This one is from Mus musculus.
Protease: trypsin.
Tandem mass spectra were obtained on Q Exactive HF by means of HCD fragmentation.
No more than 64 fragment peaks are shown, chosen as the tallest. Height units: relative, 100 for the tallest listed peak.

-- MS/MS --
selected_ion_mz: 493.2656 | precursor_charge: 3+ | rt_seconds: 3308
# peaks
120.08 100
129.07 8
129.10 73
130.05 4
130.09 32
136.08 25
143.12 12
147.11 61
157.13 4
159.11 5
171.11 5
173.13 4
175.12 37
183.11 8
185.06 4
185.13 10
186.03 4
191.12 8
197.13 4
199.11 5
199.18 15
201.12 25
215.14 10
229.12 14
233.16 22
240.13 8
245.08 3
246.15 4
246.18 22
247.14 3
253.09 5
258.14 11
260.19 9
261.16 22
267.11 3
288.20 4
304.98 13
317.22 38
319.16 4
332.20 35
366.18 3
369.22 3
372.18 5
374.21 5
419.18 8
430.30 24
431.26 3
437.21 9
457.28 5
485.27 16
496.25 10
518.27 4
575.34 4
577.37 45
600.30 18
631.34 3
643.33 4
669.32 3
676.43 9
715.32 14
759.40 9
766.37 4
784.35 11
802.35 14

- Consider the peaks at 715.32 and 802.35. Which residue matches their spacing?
  With a residue mass of 87.03, serine (S) matches the gap of 87.03.

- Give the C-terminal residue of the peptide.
  That is lysine (K).

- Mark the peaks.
  147.11 is y1 +K; 246.18 is y2 +V; 317.22 is y3 +A; 159.11 is y3 2+; 430.30 is y4 +I; 577.37 is y5 +F; 676.43 is y6 +V; 258.14 is b2 +KE; 372.18 is b4 +GG; 485.27 is b5 +L; 600.30 is b6 +D; 715.32 is b7 +D; 802.35 is b8 +S; 129.10 is y1-H2O; 130.09 is y1-NH3; 240.13 is b2-H2O; 784.35 is b8-H2O; 457.28 is a5; 143.12 is internal GL-CO; 157.13 is internal IA-CO; 171.11 is internal GL; 185.13 is internal IA; 201.12 is internal LD-CO; 229.12 is internal LD; 233.16 is internal FI-CO; 247.14 is internal VF; 261.16 is internal FI; 332.20 is internal FIA; 120.08 is F immonium

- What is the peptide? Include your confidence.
  1. KEGGLDDSVFIAVK	high

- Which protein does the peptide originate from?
  PDZ domain-containing protein 8 (Pdzd8, B9EJ80), residues 997 to 1010.

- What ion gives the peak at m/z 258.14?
  Ion: b2. m/z: 258.14. Corresponds to the first 2 residues (KE), charge 1+.

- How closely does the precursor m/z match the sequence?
  Theory gives m/z 493.2681; the error is then -5.0 ppm.

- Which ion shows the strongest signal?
  The peak at m/z 120.08 comes from F immonium, that is, the immonium ion of phenylalanine.